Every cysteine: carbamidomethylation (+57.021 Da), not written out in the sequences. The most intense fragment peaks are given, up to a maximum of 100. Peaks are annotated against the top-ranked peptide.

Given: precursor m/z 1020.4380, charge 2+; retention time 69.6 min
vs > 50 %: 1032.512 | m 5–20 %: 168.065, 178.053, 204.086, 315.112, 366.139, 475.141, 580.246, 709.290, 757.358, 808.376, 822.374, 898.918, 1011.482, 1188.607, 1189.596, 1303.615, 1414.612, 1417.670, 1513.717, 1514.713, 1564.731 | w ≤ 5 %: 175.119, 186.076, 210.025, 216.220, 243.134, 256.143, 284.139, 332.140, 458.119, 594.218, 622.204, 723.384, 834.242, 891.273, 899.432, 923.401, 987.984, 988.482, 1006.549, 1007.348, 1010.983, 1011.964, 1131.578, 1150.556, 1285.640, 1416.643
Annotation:
y1: 175.12
int LE: 243.13
b3: 315.11
b4: 475.14
y5: 580.25
a5: 594.22
b5: 622.20
y6: 709.29
y7: 822.37
b7-NH3: 834.24
b8-NH3: 891.27
y9: 1032.51
y10: 1131.58
y11: 1188.61
y12: 1303.62
y13: 1417.67
y14: 1564.73
Peptide call: CGPCFNN[+0.9840]GVPILEGTSCR via the M+1 peak 0.90
PTMs: deamidation on N7; Chemical formula: C83H131N25O29S3; Matched intensity: 55%; Bond coverage: 11 of 17; Species: Homo sapiens; Precursor neutral mass: 2038.861 Da (M+1 peak); Order not shown by the fragments: C1-P3, P10-I11, G14-C17

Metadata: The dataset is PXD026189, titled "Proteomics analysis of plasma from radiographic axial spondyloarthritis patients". The sample was obtained from Homo sapiens. For digestion, trypsin was used. Note that the instrument was Q Exactive HF.